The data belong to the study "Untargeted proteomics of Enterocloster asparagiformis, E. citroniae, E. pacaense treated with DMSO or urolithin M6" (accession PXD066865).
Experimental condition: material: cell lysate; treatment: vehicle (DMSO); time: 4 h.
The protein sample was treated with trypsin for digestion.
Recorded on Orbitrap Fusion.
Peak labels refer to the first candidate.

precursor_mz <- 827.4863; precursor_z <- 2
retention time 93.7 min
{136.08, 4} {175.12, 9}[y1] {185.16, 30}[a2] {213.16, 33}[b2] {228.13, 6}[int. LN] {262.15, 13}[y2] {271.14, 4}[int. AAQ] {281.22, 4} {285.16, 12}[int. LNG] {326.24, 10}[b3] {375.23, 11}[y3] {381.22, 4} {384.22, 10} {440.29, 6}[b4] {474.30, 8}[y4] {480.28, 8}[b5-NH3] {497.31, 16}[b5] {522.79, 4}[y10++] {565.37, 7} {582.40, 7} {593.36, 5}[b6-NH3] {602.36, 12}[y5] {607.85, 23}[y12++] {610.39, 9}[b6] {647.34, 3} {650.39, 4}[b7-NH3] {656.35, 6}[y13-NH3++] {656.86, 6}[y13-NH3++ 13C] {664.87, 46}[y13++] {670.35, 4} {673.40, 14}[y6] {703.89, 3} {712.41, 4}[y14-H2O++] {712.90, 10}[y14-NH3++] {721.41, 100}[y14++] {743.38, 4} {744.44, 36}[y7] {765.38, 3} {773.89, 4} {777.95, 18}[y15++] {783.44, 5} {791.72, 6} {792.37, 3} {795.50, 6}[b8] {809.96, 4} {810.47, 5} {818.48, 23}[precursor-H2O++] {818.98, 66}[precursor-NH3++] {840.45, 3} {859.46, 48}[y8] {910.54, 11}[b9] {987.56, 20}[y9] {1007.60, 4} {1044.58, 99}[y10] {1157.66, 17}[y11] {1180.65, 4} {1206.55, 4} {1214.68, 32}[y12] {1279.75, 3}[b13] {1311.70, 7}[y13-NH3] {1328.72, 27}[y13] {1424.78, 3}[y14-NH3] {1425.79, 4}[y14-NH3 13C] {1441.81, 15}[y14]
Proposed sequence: VILNGLGKDAAQVISR
P(correct): 99%
Modifications: none | Chemical formula: C72H128N22O22 | Error: +0.4 ppm | Matched intensity: 90% | Bond coverage: 15 of 15 | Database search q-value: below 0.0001